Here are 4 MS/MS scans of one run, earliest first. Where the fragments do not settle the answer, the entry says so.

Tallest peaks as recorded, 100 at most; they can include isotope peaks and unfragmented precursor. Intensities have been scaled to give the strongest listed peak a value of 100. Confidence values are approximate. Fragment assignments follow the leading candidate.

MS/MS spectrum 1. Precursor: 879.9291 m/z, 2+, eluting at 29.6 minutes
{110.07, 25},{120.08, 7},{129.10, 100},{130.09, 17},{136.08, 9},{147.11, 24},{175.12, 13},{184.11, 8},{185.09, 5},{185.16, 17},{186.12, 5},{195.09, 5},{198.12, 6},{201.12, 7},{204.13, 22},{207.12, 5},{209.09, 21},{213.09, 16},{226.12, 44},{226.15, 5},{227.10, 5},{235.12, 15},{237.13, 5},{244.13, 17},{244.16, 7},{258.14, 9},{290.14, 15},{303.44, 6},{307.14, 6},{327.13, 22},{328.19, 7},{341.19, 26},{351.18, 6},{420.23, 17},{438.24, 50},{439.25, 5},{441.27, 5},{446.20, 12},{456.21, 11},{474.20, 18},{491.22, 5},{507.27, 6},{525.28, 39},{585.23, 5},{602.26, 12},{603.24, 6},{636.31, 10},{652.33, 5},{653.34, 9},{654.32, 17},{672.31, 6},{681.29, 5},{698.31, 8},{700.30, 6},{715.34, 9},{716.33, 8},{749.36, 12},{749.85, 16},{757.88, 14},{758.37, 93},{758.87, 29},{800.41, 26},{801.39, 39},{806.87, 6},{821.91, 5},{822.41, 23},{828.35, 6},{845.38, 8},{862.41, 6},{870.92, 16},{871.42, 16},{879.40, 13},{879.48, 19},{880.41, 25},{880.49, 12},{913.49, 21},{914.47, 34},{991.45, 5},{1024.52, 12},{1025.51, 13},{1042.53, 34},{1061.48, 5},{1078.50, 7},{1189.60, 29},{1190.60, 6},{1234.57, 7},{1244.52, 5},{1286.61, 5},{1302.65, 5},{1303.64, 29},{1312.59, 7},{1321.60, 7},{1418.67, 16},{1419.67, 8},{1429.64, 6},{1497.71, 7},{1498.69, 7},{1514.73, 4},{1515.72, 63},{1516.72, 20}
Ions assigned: 147.11 = y1 | 204.13 = y2 | 341.19 = y3 | 438.24 = y4 | 525.28 = y5 | 654.32 = y6 | 801.39 = y7 | 914.47 = y8 | 1042.53 = y9 | 1189.60 = y10 | 1303.64 = y11 | 652.33 = y11^2 | 1515.72 = y13 | 758.37 = y13^2 | 822.41 = y14^2 | 244.13 = b2 | 456.21 = b4 | 845.38 = b7 | 1234.57 = b10 | 1321.60 = b11 | 1418.67 = b12 | 806.87 = b14^2 | 129.10 = y1-H2O | 130.09 = y1-NH3 | 186.12 = y2-H2O | 420.23 = y4-H2O | 507.27 = y5-H2O | 636.31 = y6-H2O | 1024.52 = y9-H2O | 1025.51 = y9-NH3 | 1286.61 = y11-NH3 | 1497.71 = y13-H2O | 1498.69 = y13-NH3 | 749.36 = y13-H2O^2 | 749.85 = y13-NH3^2 | 226.12 = b2-H2O | 227.10 = b2-NH3 | 700.30 = b6-NH3 | 828.35 = b7-NH3 | 870.92 = precursor-H2O^2 | 185.09 = int SP | 195.09 = int HG | 207.12 = int PH-CO | 213.09 = int PD | 226.15 = int KP | 235.12 = int PH | 327.13 = int PDN | 474.20 = int PDNF | 602.26 = int PDNFQ | 715.34 = int PDNFQL | 110.07 = imm(H) | 120.08 = imm(F) | 439.25 = y4+i | 758.87 = y13^2+i | 871.42 = precursor-H2O^2+i | 1190.60 = y10+i | 1419.67 = b12+i | 1516.72 = y13+i
Potential peptides:
  DKPDNFQLFQ(+0.98)SPHGK, probability 0.95
Organism: Bos taurus | Observed mass: 1757.844 Da

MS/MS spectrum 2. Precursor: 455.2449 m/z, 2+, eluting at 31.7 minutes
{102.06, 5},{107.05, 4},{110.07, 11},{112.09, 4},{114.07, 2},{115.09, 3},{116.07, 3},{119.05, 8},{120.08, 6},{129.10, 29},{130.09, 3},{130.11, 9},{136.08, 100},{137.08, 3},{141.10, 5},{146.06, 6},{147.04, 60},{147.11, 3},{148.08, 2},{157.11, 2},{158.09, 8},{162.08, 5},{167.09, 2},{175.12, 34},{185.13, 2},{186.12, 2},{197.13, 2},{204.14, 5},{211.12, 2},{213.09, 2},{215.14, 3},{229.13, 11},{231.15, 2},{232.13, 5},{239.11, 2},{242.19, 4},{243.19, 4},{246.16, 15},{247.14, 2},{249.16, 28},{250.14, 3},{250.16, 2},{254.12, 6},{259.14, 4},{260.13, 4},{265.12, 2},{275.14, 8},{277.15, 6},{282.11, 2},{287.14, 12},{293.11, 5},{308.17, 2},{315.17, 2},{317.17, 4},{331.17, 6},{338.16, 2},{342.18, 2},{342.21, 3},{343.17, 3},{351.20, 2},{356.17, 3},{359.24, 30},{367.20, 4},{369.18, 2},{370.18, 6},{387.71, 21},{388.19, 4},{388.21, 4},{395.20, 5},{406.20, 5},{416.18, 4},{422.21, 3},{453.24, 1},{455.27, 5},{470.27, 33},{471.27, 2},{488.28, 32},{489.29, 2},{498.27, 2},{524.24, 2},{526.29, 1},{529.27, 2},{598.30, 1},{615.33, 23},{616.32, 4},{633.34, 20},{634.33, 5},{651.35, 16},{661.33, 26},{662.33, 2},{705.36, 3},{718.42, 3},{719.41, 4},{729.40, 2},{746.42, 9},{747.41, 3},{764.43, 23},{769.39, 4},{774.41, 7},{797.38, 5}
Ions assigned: nothing assigned
Potential peptides: no confident match
Observed mass: 908.475 Da

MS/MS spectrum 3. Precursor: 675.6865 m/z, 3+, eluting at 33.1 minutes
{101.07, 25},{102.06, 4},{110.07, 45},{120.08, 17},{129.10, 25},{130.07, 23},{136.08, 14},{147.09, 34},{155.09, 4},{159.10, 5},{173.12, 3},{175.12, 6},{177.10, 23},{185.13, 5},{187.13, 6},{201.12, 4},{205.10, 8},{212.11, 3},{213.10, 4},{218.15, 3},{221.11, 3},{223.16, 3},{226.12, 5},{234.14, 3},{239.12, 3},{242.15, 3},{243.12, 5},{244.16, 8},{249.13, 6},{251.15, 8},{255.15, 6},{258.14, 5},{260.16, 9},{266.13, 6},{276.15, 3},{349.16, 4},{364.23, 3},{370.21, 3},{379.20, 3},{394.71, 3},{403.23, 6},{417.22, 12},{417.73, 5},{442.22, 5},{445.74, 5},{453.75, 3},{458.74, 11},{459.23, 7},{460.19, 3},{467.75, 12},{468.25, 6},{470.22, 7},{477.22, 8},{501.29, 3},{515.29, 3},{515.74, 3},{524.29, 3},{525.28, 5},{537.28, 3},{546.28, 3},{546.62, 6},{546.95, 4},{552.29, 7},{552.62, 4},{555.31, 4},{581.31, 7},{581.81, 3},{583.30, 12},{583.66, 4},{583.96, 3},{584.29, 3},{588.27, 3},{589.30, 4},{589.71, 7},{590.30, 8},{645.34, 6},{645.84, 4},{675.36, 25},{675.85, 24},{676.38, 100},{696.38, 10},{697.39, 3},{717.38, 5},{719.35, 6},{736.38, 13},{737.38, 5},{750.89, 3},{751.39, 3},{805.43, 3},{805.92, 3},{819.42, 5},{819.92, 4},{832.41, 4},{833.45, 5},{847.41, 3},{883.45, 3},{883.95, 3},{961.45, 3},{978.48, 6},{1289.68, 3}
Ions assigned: 260.16 = y2 | 525.28 = y4 | 736.38 = y6 | 978.48 = y8 | 205.10 = b2 | 470.22 = b4 | 583.30 = b5 | 696.38 = b6 | 833.45 = b7 | 417.22 = b7^2 | 467.75 = b8^2 | 524.29 = b9^2 | 581.31 = b10^2 | 1289.68 = b11 | 645.34 = b11^2 | 750.89 = b13^2 | 819.42 = b14^2 | 883.45 = b15^2 | 370.21 = y3-H2O | 719.35 = y6-NH3 | 847.41 = y7-NH3 | 961.45 = y8-NH3 | 458.74 = b8-H2O^2 | 459.23 = b8-NH3^2 | 177.10 = a2 | 555.31 = a5 | 223.16 = int HL-CO | 226.12 = int QP | 251.15 = int HL | 266.13 = int QH | 349.16 = int PNH | 364.23 = int HLL | 477.22 = int QPNH | 590.30 = int PNHQL | 101.07 = imm(Q) | 110.07 = imm(H) | 120.08 = imm(F) | 417.73 = b7^2+i | 468.25 = b8^2+i | 581.81 = b10^2+i | 645.84 = b11^2+i | 697.39 = b6+i | 737.38 = y6+i | 751.39 = b13^2+i | 819.92 = b14^2+i | 883.95 = b15^2+i
Potential peptides:
  GFQHLLHTLNQPNHQLQ, probability 0.99
Organism: Bos taurus | Observed mass: 2024.038 Da

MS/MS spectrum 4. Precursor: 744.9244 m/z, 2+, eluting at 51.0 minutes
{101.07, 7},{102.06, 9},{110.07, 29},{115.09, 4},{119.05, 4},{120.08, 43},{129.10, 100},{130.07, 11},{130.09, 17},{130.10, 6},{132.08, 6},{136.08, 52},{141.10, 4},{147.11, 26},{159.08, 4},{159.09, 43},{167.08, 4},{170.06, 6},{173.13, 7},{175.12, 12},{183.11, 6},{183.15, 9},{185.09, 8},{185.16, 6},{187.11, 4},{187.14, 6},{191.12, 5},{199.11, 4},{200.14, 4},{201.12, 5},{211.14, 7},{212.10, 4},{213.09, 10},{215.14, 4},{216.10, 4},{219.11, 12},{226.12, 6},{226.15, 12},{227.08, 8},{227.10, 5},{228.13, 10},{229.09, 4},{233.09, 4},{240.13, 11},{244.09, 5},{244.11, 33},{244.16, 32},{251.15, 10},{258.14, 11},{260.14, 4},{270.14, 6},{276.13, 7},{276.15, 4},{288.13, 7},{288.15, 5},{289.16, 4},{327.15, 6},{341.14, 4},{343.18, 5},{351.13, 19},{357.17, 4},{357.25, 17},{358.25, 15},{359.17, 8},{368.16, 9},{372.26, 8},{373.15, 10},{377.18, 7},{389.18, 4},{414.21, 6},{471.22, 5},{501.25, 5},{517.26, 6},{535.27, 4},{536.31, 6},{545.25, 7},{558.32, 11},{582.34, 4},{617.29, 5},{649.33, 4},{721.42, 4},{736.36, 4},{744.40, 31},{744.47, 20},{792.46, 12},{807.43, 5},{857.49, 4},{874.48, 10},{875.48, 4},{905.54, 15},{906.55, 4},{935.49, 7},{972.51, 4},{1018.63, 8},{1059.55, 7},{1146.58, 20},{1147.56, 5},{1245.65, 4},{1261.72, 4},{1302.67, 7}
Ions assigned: 147.11 = y1 | 276.15 = y2 | 536.31 = y4 | 721.42 = y5 | 792.46 = y6 | 905.54 = y7 | 1018.63 = y8 | 1261.72 = y10 | 228.13 = b2 | 471.22 = b4 | 129.10 = y1-H2O | 130.09 = y1-NH3 | 258.14 = y2-H2O | 200.14 = a2 | 102.06 = imm(E) | 120.08 = imm(F) | 130.10 = y1-H2O+i | 906.55 = y7+i
Potential peptides:
  LNNELLAK(+57.02)FLEK, probability 0.90
Organism: Bos taurus | Observed mass: 1487.834 Da

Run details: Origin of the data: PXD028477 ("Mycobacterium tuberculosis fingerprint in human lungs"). Species in the dataset: Homo sapiens and Mycobacterium tuberculosis H37Rv. Sample details: material: exhaled breath condensate; extract: total protein, trypsin digest. The enzyme used for digestion was trypsin. These spectra were measured on Q Exactive HF-X.